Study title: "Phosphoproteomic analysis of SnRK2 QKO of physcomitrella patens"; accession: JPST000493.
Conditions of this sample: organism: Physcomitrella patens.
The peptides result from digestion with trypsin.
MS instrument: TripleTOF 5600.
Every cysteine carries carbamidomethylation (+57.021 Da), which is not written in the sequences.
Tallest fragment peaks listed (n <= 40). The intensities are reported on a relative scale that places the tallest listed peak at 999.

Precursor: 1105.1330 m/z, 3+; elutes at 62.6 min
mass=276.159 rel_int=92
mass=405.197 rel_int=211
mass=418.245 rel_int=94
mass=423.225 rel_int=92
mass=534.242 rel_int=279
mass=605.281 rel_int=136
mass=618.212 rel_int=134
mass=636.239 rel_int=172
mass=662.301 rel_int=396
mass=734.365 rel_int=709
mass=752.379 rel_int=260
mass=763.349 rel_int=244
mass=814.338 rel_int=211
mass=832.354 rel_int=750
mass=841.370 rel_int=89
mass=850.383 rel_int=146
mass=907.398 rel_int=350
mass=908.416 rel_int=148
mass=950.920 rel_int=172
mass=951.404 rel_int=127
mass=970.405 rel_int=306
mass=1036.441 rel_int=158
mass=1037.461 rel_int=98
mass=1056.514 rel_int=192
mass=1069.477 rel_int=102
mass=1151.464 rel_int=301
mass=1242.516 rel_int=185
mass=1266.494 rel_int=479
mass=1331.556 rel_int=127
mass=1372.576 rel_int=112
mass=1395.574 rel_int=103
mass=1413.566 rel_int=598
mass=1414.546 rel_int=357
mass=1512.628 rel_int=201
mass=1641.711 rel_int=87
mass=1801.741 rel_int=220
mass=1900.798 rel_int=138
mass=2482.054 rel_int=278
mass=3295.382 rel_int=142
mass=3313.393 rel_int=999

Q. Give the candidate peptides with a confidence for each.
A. EVT[Phospho]PEPVPENEATAQEVFDDEGSTGAEEEK (prob. 0.99)

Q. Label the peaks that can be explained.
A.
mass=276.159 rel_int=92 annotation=y2
mass=405.197 rel_int=211 annotation=y3
mass=418.245 rel_int=94 annotation=?
mass=423.225 rel_int=92 annotation=int PEPV
mass=534.242 rel_int=279 annotation=y4
mass=605.281 rel_int=136 annotation=y5
mass=618.212 rel_int=134 annotation=b5-H2O
mass=636.239 rel_int=172 annotation=b5
mass=662.301 rel_int=396 annotation=y6
mass=734.365 rel_int=709 annotation=b7-H3PO4
mass=752.379 rel_int=260 annotation=?
mass=763.349 rel_int=244 annotation=y7
mass=814.338 rel_int=211 annotation=b7-H2O
mass=832.354 rel_int=750 annotation=b7
mass=841.370 rel_int=89 annotation=?
mass=850.383 rel_int=146 annotation=y8
mass=907.398 rel_int=350 annotation=y9
mass=908.416 rel_int=148 annotation=?
mass=950.920 rel_int=172 annotation=?
mass=951.404 rel_int=127 annotation=?
mass=970.405 rel_int=306 annotation=?
mass=1036.441 rel_int=158 annotation=y10
mass=1037.461 rel_int=98 annotation=?
mass=1056.514 rel_int=192 annotation=?
mass=1069.477 rel_int=102 annotation=?
mass=1151.464 rel_int=301 annotation=y11
mass=1242.516 rel_int=185 annotation=?
mass=1266.494 rel_int=479 annotation=y12
mass=1331.556 rel_int=127 annotation=?
mass=1372.576 rel_int=112 annotation=b12
mass=1395.574 rel_int=103 annotation=y13-H2O
mass=1413.566 rel_int=598 annotation=y13
mass=1414.546 rel_int=357 annotation=?
mass=1512.628 rel_int=201 annotation=y14
mass=1641.711 rel_int=87 annotation=?
mass=1801.741 rel_int=220 annotation=b16
mass=1900.798 rel_int=138 annotation=b17
mass=2482.054 rel_int=278 annotation=y23
mass=3295.382 rel_int=142 annotation=?
mass=3313.393 rel_int=999 annotation=precursor